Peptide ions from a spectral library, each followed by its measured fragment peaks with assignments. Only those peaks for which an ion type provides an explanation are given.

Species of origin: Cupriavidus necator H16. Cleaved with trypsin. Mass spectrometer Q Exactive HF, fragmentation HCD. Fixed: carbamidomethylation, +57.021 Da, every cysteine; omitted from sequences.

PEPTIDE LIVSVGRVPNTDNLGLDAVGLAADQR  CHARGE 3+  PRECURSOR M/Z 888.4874
199.18	34	a2
227.18	35	b2
303.18	50	y2
326.24	7	b3
357.18	4	int(GLDA)
395.27	9	b4-H2O
413.28	4	b4
418.20	7	y3
489.24	15	y4
494.33	6	b5-H2O
542.22	4	int(PNTDN)
560.28	25	y5
673.36	15	y6
683.38	7	b13++
725.47	12	b7
730.38	100	y7
739.92	11	b14++
759.92	4	b15-NH3++
768.43	7	b15++
796.54	9	a8
824.54	44	b8
829.45	35	y8
873.97	4	b17-NH3++
882.49	5	b17++
900.49	29	y9
918.00	4	b18++
1015.52	43	y10
1035.63	5	b10
1076.56	13	y21++
1126.09	4	y22++
1126.60	6	y22++ 13C
1128.60	9	y11
1136.68	3	b11
1169.61	15	y23++
1185.62	40	y12
1210.63	7	y24-NH3++
1219.14	23	y24++
1251.71	9	b12
1298.71	4	y13
1365.75	11	b13
1412.75	5	y14
1478.84	7	b14
1535.85	6	b15
Assignment confidence: secure, 99%

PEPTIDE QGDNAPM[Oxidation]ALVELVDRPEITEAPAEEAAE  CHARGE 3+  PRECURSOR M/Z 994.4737
219.10	43	y2
245.10	13	int(PM[Oxidation])
259.09	22	int(EE)
290.13	13	y3
298.14	91	int(EAP)
312.12	11	int(AEE-H2O)
316.13	18	int(APM[Oxidation])
330.13	21	int(AEE)
369.18	13	int(EAPA)
398.13	14	b4-NH3
399.19	15	int(TEAP)
401.17	14	y4-H2O
419.18	10	y4
427.18	100	int(PAEE)
429.22	14	int(PM[Oxidation]AL)
468.18	9	b5-H2O
469.17	57	b5-NH3
486.19	24	b5
498.22	53	int(PAEEA)
528.29	12	int(PM[Oxidation]ALV)
569.26	27	int(PAEEAA)
657.33	10	int(PM[Oxidation]ALVE)
716.31	66	y7
784.29	13	b8-NH3
787.35	17	y8
801.32	9	b8
813.40	14	b15++
897.38	14	b9-NH3
914.40	15	b9
926.45	9	b17++
982.99	21	b18++
996.44	10	b10-NH3
1013.47	11	b10
1024.51	9	b19-H2O++
1033.51	15	b19++
1089.03	14	b20-H2O++
1089.53	20	b20-NH3++
1098.04	29	b20++
1124.55	35	b21-H2O++
1133.55	91	b21++
1142.51	12	b11
1255.61	9	b12
Assignment confidence: secure, 99%